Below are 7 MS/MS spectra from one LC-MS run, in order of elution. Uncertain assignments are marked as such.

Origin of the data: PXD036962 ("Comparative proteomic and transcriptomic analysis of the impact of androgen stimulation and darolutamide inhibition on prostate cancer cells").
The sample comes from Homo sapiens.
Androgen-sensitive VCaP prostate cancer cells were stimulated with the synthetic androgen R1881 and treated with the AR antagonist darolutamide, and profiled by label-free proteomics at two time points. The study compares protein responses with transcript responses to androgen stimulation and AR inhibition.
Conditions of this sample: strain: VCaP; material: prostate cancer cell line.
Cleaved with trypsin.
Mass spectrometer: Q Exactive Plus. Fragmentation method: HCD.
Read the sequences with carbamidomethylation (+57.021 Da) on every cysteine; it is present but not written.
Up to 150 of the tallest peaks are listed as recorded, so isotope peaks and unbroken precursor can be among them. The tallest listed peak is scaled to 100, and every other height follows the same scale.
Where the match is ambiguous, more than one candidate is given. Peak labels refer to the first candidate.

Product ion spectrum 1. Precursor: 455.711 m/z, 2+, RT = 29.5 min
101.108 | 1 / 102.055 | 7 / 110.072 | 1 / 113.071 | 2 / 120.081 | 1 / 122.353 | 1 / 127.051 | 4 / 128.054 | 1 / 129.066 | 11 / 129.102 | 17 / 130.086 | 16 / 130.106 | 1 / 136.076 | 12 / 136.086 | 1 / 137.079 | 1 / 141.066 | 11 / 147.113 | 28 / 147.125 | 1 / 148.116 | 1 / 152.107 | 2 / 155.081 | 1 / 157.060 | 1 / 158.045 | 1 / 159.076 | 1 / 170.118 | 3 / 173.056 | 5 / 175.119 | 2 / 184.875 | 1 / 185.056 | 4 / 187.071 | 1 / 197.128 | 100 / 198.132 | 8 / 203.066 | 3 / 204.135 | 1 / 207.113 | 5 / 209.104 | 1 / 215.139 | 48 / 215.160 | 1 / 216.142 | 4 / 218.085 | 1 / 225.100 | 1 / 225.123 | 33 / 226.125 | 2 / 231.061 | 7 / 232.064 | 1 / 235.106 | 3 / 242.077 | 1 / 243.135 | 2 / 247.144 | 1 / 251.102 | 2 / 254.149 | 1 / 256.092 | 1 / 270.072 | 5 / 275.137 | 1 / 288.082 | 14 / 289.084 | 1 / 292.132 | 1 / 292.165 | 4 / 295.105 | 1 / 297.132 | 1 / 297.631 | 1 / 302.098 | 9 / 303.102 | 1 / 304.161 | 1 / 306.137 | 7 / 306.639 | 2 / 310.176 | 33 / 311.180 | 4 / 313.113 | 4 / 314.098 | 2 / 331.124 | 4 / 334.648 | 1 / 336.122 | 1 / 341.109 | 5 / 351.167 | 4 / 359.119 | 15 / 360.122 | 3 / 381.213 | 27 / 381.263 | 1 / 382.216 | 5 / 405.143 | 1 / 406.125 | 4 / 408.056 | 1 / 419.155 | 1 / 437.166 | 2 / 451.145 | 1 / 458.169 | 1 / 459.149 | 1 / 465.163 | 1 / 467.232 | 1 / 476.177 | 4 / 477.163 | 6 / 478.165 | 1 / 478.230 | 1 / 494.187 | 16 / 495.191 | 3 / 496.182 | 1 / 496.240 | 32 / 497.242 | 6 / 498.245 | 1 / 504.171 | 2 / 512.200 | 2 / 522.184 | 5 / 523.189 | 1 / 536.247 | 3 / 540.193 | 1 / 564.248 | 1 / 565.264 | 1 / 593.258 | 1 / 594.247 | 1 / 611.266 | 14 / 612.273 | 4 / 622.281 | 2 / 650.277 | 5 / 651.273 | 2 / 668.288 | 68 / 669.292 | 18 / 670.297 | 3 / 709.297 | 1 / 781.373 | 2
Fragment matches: y1 = 147.113, y2 = 310.176, y3 = 381.213, y4 = 496.240, y5 = 611.266, y5++ = 306.137, y6 = 668.288, y6++ = 334.648, y7 = 781.373, b2 = 243.135, y1-H2O = 129.102, y1-NH3 = 130.086, y2-H2O = 292.165, y4-H2O = 478.230, y5-H2O = 593.258, y5-H2O++ = 297.132, y6-H2O = 650.277, b2-H2O = 225.123, b5-H2O = 512.200, a1 = 102.055, a2 = 215.139, int(DA-CO) = 159.076, int(GN(deam)) = 173.056, int(DA) = 187.071, int(N(deam)D-CO) = 203.066, int(AY-CO) = 207.113, int(N(deam)D) = 231.061, int(AY) = 235.106, int(GN(deam)D) = 288.082, int(N(deam)DA) = 302.098, int(GN(deam)DA) = 359.119, int(N(deam)DAY) = 465.163, K immonium = 101.108, Y immonium = 136.076, y1-H2O isotope = 130.106, Y immonium isotope = 137.079, y1 isotope = 148.116, a2 isotope = 216.142, b2-H2O isotope = 226.125, int(N(deam)D) isotope = 232.064, int(GN(deam)D) isotope = 289.084, y5-H2O++ isotope = 297.631, int(N(deam)DA) isotope = 303.102, y5++ isotope = 306.639, y2 isotope = 311.180, int(GN(deam)DA) isotope = 360.122, y3 isotope = 382.216, y4 isotope = 497.242, y4 2nd isotope = 498.245, y5 isotope = 612.273, y6 isotope = 669.292, y6 2nd isotope = 670.297
Candidates, best first:
* ELGN(deam)DAYK, very high
Modified residues: deamidation on N4; Molecular formula: C39H59N9O16; Calculated monoisotopic mass: 909.4080 Da; Explained intensity: 66%; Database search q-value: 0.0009; Protein match: Stress-induced-phosphoprotein 1 (STIP1, P31948)

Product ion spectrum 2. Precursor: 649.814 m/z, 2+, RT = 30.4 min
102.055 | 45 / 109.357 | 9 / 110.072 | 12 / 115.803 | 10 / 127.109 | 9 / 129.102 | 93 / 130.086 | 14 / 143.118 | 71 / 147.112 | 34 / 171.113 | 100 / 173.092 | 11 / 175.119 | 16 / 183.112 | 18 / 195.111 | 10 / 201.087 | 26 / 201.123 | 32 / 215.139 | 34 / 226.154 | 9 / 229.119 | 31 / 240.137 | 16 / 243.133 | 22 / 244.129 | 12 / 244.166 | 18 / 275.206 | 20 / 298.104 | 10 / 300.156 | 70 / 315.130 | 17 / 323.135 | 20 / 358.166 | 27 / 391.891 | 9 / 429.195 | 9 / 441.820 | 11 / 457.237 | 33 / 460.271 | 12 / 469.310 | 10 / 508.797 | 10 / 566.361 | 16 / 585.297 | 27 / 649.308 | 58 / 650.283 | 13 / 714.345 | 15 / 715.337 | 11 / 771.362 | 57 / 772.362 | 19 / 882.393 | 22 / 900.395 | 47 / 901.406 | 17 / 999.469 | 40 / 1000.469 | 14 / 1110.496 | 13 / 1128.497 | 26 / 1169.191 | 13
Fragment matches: y1 = 147.112, y3 = 358.166, y4 = 457.237, y6 = 714.345, y7 = 771.362, y8 = 900.395, y9 = 999.469, y10 = 1128.497, b2 = 171.113, b3 = 300.156, b6 = 585.297, y1-H2O = 129.102, y1-NH3 = 130.086, y2-NH3 = 244.129, y8-H2O = 882.393, y10-H2O = 1110.496, a2 = 143.118, int(AE-CO) = 173.092, int(AE) = 201.087, int(EV-CO) = 201.123, int(EV) = 229.119, int(GEQ) = 315.130, int(AEVE) = 429.195, E immonium = 102.055, y7 isotope = 772.362, y8 isotope = 901.406, y9 isotope = 1000.469
Candidates, best first:
* VAEVEGEQVD(-h2o)NK, high
Modified residues: dehydration on D10; Molecular formula: C54H87N15O22; Calculated monoisotopic mass: 1297.6150 Da; Explained intensity: 70%; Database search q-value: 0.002; Protein match: Mitochondrial proton/calcium exchanger protein (LETM1, O95202)

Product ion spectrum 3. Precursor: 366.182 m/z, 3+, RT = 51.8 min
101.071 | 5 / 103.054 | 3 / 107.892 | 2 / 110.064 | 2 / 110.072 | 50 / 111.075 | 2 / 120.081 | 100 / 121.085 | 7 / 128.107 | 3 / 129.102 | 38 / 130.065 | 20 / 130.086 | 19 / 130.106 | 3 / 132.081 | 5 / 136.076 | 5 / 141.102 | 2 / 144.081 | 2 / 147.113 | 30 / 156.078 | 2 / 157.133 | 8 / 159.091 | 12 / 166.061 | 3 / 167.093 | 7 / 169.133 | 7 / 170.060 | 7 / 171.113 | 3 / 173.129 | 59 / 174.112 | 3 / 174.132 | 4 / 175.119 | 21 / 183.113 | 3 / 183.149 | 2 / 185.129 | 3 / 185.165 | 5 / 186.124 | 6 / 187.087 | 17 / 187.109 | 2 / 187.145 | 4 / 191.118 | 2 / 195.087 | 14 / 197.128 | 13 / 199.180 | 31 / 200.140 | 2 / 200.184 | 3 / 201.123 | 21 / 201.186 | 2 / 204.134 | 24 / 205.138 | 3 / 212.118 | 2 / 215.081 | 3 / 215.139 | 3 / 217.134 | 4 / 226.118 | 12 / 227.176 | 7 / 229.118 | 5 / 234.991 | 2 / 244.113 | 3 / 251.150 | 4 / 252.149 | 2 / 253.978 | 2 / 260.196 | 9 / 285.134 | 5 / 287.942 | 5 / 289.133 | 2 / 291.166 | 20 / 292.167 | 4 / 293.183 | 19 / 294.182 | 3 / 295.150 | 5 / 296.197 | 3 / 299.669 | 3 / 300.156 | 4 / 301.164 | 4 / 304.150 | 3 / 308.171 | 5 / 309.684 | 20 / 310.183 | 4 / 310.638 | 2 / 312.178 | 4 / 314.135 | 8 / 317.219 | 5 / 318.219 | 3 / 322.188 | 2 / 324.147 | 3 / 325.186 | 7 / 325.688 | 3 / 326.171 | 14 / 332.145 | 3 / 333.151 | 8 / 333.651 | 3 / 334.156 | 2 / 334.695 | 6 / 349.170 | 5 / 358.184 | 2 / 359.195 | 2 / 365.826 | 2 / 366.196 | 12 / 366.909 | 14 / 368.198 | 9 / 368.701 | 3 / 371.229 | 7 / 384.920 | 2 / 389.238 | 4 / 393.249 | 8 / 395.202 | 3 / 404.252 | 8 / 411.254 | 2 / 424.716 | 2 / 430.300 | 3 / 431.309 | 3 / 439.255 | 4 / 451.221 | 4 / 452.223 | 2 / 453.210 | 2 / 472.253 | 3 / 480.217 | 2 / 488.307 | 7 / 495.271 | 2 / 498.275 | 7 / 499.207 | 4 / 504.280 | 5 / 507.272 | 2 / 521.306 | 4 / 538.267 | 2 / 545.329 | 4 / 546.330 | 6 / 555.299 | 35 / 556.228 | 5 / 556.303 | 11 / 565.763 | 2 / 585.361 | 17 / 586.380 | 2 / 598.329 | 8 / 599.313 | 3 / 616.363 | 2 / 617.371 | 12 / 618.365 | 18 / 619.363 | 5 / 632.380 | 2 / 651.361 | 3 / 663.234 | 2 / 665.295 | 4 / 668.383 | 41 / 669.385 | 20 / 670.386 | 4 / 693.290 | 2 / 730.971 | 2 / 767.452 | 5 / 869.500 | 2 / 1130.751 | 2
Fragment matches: y1 = 147.113, y2 = 204.134, y3 = 291.166, y4 = 404.252, y6 = 598.329, y6++ = 299.669, y7++ = 368.198, b1 = 215.081, b3 = 499.207, b4 = 556.228, b5 = 693.290, y1-H2O = 129.102, y1-NH3 = 130.086, y2-H2O = 186.124, y2-NH3 = 187.109, y7-H2O++ = 359.195, a1 = 187.087, a5 = 665.295, int(GHL) = 308.171, int(HGH) = 332.145, int(GHLS) = 395.202, H immonium = 110.072, F immonium = 120.081, W immonium = 159.091, H immonium isotope = 111.075, F immonium isotope = 121.085, y1-H2O isotope = 130.106, y2 isotope = 205.138, y3 isotope = 292.167, y7++ isotope = 368.701
Candidates, best first:
* (fo)-WFHGHLSGK, high
Modified residues: formylation on the N-terminus; Molecular formula: C52H69N15O12; Calculated monoisotopic mass: 1095.5250 Da; Explained intensity: 33%; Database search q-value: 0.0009; Protein match: Tyrosine-protein phosphatase non-receptor type 11 (PTPN11, Q06124)

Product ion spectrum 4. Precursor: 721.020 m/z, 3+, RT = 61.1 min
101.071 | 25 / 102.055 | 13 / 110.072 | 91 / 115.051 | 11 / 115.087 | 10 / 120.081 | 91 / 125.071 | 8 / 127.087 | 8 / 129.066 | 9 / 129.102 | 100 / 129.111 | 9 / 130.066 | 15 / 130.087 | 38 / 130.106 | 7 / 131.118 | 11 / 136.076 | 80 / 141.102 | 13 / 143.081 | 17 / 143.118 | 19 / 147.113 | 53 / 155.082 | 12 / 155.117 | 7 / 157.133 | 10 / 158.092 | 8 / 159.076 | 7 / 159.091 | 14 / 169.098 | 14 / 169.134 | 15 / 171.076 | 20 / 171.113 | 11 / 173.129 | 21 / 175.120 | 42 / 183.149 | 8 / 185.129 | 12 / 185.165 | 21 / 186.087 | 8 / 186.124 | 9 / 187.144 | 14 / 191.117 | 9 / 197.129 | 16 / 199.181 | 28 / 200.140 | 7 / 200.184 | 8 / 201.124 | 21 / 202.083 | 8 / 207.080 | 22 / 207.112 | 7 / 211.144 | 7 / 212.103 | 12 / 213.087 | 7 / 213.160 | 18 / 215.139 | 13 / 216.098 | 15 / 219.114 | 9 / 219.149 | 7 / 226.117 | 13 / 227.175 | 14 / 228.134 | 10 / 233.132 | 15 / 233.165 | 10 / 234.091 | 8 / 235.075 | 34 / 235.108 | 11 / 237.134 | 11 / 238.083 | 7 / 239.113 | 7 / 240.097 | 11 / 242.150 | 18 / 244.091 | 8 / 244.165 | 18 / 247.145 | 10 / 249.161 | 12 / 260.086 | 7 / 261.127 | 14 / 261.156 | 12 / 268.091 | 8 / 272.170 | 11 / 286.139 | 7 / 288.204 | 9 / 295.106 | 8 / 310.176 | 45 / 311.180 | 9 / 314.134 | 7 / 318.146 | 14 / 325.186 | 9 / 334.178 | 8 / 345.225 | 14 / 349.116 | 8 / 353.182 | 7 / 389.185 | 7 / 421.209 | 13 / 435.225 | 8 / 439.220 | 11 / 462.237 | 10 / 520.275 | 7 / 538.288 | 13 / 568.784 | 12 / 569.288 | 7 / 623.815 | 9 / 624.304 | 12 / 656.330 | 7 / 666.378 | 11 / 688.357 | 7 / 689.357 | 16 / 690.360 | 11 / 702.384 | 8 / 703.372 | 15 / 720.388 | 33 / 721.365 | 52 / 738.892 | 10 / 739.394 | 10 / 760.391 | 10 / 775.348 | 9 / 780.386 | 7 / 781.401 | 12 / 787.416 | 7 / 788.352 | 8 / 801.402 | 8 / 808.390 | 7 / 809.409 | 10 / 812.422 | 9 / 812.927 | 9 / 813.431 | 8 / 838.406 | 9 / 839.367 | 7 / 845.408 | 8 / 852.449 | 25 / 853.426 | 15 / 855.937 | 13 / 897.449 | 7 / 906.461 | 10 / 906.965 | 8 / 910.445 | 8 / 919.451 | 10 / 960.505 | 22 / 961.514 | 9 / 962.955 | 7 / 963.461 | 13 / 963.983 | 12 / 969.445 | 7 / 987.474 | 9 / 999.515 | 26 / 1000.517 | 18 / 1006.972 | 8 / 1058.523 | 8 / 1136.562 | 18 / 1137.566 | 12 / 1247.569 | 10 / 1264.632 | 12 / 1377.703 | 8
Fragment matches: y1 = 147.113, y2 = 310.176, y3 = 439.220, y4 = 538.288, y5 = 666.378, y6 = 781.401, y7 = 852.449, y8 = 999.515, y9 = 1136.562, y9++ = 568.784, y10 = 1264.632, y11 = 1377.703, y11++ = 689.357, y12++ = 738.892, y13++ = 812.422, y14++ = 855.937, y15++ = 906.461, b2 = 235.075, b3 = 349.116, y1-H2O = 129.102, y1-NH3 = 130.087, y3-H2O = 421.209, y4-H2O = 520.275, y5-NH3++ = 325.186, y10-H2O++ = 623.815, y10-NH3++ = 624.304, y15-H2O++ = 897.449, b2-CH4SO = 171.076, a2 = 207.080, int(TSFV) = 435.225, Q immonium = 101.071, E immonium = 102.055, H immonium = 110.072, F immonium = 120.081, Y immonium = 136.076, y2 isotope = 311.180, y9++ isotope = 569.288, y12++ isotope = 739.394, y13++ isotope = 812.927, y13++ 2nd isotope = 813.431, y15++ isotope = 906.965, y8 isotope = 1000.517, y9 isotope = 1137.566
Candidates, best first:
* M(ox)SNTSFVIQHFADKVEYK at M+1, very high
Modified residues: oxidation on M1; Molecular formula: C97H146N24O30S; Calculated monoisotopic mass: 2159.0357 Da; Explained intensity: 44%; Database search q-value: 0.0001; Protein match: Unconventional myosin-Vc (MYO5C, Q9NQX4)

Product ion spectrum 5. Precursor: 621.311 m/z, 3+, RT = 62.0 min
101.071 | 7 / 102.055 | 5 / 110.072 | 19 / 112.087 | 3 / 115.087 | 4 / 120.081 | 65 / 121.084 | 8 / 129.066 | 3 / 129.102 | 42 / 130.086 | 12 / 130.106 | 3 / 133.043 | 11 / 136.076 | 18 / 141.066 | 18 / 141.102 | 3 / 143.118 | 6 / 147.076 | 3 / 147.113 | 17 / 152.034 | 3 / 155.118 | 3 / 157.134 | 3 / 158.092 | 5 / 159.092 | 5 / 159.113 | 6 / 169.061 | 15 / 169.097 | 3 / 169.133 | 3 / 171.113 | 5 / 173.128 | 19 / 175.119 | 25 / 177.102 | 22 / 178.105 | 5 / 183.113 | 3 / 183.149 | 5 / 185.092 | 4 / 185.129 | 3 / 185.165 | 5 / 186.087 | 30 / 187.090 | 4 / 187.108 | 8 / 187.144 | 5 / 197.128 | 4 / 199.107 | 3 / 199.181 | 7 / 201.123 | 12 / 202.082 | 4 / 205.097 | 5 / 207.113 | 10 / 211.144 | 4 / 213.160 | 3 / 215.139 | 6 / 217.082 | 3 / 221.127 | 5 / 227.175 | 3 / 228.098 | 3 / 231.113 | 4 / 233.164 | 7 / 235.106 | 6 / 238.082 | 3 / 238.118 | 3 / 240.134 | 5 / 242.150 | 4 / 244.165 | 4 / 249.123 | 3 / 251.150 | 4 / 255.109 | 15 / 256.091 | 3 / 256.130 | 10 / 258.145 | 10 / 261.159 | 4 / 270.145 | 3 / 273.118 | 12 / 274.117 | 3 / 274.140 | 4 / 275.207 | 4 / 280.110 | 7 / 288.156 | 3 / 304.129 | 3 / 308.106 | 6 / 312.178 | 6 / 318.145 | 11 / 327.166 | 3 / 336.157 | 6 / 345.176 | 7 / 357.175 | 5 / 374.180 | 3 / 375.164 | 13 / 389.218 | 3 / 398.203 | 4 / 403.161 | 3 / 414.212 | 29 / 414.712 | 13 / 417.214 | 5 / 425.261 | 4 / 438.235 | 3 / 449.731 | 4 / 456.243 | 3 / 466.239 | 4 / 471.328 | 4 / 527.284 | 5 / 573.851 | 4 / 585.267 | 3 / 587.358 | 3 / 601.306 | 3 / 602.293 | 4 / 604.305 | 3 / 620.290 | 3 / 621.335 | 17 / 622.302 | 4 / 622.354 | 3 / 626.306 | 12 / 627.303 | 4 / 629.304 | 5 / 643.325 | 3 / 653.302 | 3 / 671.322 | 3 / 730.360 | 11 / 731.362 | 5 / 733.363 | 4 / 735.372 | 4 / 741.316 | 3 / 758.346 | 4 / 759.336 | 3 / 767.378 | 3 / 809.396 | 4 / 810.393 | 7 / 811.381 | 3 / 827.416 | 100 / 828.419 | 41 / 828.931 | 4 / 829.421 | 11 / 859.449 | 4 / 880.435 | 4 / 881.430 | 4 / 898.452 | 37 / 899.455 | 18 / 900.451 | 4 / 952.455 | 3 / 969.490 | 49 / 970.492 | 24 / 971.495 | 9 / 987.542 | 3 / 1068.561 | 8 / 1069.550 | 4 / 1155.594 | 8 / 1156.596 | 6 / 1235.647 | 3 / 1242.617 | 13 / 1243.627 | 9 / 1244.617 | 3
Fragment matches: y1 = 175.119, y2 = 312.178, y3 = 425.261, y4 = 643.325, y5 = 730.360, y6 = 827.416, y6++ = 414.212, y7 = 898.452, y7++ = 449.731, y8 = 969.490, y9 = 1068.561, y10 = 1155.594, y11 = 1242.617, b2 = 186.087, b3 = 273.118, y4-NH3 = 626.306, y5-NH3++ = 357.175, y6-H2O = 809.396, y6-NH3 = 810.393, y7-H2O = 880.435, y7-NH3 = 881.430, y8-NH3 = 952.455, b2-NH3 = 169.061, b3-H2O = 255.109, b3-NH3 = 256.091, b4-NH3 = 403.161, b6-H2O = 602.293, a2 = 158.092, int(AP-CO) = 141.102, int(VA-CO) = 143.118, int(VS-CO) = 159.113, int(AP) = 169.097, int(VA) = 171.113, int(TV-CO) = 173.128, int(TV-H2O) = 183.113, int(PS) = 185.092, int(VS) = 187.108, int(TV) = 201.123, int(NS) = 202.082, int(SF-CO) = 207.113, int(FT-CO) = 221.127, int(FT-H2O) = 231.113, int(SF) = 235.106, int(APS-H2O) = 238.118, int(AAP) = 240.134, int(VAA) = 242.150, int(FT) = 249.123, int(LH) = 251.150, int(APS) = 256.130, int(SVA) = 258.145, int(TVS-H2O) = 270.145, int(VSS) = 274.140, int(TVS) = 288.156, int(SFT-H2O) = 318.145, int(AAPS) = 327.166, int(SFT) = 336.157, int(SSVA) = 345.176, int(PSW(diox)LH) = 653.302, H immonium = 110.072, R-NH3 immonium = 112.087, F immonium = 120.081, W immonium = 159.092, F immonium isotope = 121.084, b2 isotope = 187.090, y6++ isotope = 414.712, y5 isotope = 731.362, y6 isotope = 828.419, y6 2nd isotope = 829.421, y7 isotope = 899.455, y7 2nd isotope = 900.451, y8 isotope = 970.492, y8 2nd isotope = 971.495, y10 isotope = 1156.596, y11 isotope = 1243.627
Candidates, best first:
* ANSFTVSSVAAPSW(diox)LHR, high
Modified residues: dioxidation on W14; Molecular formula: C82H124N24O26; Calculated monoisotopic mass: 1860.9119 Da; Explained intensity: 66%; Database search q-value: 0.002; Protein match: Vigilin (HDLBP, Q00341)

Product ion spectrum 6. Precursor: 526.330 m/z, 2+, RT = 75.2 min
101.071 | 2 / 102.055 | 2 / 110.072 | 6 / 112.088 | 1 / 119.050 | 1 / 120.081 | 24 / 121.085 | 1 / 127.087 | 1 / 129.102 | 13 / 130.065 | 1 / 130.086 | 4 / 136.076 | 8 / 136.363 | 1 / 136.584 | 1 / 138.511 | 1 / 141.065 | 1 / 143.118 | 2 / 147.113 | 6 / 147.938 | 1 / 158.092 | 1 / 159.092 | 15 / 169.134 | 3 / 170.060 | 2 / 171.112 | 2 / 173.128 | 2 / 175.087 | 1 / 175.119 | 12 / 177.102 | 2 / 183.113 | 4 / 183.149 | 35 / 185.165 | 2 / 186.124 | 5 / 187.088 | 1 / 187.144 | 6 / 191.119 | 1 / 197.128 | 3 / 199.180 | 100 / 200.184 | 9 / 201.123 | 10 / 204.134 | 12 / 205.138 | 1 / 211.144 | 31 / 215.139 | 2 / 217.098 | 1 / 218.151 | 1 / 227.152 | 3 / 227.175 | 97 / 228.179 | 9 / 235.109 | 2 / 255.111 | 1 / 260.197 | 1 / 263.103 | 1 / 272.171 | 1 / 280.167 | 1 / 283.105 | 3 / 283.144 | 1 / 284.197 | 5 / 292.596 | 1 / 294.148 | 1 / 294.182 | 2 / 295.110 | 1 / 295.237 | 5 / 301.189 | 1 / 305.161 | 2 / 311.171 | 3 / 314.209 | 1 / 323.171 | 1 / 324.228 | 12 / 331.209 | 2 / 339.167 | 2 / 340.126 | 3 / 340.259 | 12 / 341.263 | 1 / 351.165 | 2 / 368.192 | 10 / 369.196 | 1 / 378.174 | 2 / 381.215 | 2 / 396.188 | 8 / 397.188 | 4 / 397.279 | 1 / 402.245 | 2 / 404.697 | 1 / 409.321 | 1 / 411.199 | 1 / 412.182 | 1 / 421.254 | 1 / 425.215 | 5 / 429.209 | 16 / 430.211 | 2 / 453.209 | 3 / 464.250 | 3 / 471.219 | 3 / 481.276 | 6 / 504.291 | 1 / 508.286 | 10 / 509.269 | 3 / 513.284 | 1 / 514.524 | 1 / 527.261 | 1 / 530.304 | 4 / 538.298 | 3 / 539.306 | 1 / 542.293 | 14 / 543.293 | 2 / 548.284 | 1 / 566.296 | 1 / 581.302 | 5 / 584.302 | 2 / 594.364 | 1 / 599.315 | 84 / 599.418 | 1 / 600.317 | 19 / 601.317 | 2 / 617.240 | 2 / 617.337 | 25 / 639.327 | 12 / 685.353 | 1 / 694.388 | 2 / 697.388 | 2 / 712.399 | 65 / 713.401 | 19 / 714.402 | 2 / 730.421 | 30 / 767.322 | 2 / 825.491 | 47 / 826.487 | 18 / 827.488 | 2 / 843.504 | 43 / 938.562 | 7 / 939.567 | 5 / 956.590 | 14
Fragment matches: -
Candidates, best first: no confident match

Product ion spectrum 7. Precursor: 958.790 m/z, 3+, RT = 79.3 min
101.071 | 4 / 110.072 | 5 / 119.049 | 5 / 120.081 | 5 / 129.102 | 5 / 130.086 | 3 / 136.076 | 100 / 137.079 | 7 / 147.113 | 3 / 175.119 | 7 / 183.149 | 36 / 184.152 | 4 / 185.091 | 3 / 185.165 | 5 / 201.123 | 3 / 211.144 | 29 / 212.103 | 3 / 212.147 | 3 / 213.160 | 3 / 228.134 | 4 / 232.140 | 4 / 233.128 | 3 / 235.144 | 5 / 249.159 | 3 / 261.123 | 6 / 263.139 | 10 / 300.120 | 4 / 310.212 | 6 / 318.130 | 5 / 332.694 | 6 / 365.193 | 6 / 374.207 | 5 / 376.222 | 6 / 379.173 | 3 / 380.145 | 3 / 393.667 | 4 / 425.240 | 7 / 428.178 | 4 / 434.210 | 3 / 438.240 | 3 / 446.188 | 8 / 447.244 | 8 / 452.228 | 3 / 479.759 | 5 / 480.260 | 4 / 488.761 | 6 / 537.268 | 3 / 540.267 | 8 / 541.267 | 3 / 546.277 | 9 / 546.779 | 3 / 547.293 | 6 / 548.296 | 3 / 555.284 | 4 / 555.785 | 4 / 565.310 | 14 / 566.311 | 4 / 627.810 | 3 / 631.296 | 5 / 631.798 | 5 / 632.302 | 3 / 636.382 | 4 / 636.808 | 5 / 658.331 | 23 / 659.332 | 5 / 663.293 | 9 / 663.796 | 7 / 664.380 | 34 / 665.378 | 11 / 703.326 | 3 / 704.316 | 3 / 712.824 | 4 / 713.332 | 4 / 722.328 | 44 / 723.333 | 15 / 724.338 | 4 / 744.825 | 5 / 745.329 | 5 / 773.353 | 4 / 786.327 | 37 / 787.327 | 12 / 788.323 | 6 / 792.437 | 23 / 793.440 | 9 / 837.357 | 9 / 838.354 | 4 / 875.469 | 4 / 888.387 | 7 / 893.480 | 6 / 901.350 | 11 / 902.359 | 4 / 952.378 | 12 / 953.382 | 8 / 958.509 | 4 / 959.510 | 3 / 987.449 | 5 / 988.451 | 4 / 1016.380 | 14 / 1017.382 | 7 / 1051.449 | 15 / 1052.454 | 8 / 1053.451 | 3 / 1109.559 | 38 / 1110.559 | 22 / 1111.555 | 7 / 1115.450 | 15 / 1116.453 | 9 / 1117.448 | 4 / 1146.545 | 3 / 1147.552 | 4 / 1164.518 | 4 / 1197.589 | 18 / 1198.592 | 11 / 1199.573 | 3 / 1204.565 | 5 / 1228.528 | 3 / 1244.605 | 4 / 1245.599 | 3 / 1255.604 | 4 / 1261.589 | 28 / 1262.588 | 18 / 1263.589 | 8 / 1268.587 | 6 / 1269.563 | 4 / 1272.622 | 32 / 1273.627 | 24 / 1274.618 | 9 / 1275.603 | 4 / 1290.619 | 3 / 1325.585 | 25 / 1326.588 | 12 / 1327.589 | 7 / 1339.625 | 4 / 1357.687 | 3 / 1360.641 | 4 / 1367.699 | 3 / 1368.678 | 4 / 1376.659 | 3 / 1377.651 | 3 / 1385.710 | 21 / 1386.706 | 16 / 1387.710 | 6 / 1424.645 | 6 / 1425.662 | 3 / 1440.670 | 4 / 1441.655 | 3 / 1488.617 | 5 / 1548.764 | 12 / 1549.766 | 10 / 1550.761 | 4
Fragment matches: y2 = 233.128, b4 = 365.193, b5 = 452.228, b6 = 565.310, b7 = 664.380, b7++ = 332.694, b8 = 792.437, b9 = 893.480, b9++ = 447.244, b11 = 1109.559, b11++ = 555.284, y24-NH3++ = 1360.641, b5-H2O = 434.210, b9-H2O = 875.469, b9-H2O++ = 438.240, b10-H2O++ = 488.761, b11-H2O++ = 546.277, b14-H2O = 1548.764, a7 = 636.382, int(GGL) = 228.134, int(TTD-H2O) = 300.120, int(PLV) = 310.212, int(TTD) = 318.130, int(YPL) = 374.207, int(QTTD) = 446.188, Q immonium = 101.071, H immonium = 110.072, F immonium = 120.081, Y immonium = 136.076, Y immonium isotope = 137.079, b11-H2O++ isotope = 546.779, b11++ isotope = 555.785, b6 isotope = 566.311, b7 isotope = 665.378, b8 isotope = 793.440, b11 isotope = 1110.559, b11 2nd isotope = 1111.555, b14-H2O isotope = 1549.766, b14-H2O 2nd isotope = 1550.761
Candidates, best first:
* HGGLSLVQTTDFFYPLVEDPYMMGR(cit), very low
* HGGLSLVQTTDFFYPLVEDPYMMGR at M+1, very low
Deamidation and a 13C precursor both add about 1 Da.